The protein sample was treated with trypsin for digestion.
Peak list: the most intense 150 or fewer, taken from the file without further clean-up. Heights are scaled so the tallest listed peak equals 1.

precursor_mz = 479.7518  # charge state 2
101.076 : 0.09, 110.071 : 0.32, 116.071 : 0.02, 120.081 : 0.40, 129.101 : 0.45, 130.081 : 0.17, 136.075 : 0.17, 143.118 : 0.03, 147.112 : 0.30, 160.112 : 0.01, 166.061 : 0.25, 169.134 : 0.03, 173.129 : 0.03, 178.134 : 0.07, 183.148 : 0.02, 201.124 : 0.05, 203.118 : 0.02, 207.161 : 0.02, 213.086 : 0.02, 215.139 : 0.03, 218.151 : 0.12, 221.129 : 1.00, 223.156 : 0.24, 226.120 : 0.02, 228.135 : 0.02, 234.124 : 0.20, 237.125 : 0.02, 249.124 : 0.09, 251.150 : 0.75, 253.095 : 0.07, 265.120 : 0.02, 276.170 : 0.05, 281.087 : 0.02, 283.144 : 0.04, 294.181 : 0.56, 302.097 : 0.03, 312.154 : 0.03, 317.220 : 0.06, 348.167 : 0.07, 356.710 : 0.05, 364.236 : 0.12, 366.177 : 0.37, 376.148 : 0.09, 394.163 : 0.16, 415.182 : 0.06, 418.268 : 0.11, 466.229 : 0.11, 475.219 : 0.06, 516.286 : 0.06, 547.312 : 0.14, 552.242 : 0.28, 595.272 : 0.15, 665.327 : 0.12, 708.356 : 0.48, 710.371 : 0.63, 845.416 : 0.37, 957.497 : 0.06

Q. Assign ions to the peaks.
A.
147.11 → y1 +K
294.18 → y2 +F
466.23 → y4 +GD
595.27 → y5 +E
708.36 → y6 +L
845.42 → y7 +H
251.15 → b2 +LH
364.24 → b3 +L
665.33 → b6 +EGD
129.10 → y1-H2O
276.17 → y2-H2O
223.16 → a2
302.10 → internal-EGD
415.18 → internal-LEGD
110.07 → immonium H
120.08 → immonium F

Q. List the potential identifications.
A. LHLEGDFK [99%]

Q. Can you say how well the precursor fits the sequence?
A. Error in ppm: -3.1 (calculated m/z 479.7533).